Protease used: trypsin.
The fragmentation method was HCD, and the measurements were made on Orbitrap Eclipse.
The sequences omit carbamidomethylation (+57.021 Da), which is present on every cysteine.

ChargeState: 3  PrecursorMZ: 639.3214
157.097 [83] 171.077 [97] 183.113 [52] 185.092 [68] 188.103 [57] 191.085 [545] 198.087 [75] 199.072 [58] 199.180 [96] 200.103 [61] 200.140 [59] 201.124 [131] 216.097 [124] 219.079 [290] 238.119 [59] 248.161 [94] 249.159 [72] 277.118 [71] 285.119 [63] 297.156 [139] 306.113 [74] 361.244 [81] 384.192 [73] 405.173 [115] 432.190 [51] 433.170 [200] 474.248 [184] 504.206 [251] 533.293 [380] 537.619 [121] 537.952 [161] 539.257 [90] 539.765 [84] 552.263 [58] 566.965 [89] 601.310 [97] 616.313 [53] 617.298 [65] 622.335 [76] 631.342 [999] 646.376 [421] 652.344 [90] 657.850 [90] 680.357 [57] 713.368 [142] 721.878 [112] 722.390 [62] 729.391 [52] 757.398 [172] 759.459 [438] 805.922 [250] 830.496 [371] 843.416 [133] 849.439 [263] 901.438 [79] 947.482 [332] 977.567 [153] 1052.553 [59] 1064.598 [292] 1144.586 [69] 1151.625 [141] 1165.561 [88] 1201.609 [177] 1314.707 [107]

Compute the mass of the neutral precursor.
(m/z − 1.00728) × 3 = 1914.942 Da.

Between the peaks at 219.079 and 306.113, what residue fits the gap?
The separation is 87.034, consistent with serine (S) at residue mass 87.032.

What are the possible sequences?
SMSPAQLGSTIYKEFEK - 99%

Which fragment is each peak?
a2: 191.085
b2: 219.079
y15++: 849.439
y14++: 805.922
y10: 1201.609
y13++: 757.398
y14+++ isotope: 537.952
y12-NH3++: 713.368
int PAQ: 297.156
y6: 843.416
y14+++: 537.619
y12++: 721.878
y10++: 601.310
y11++: 657.850
b3: 306.113
y9: 1144.586
y4: 552.263
y5: 680.357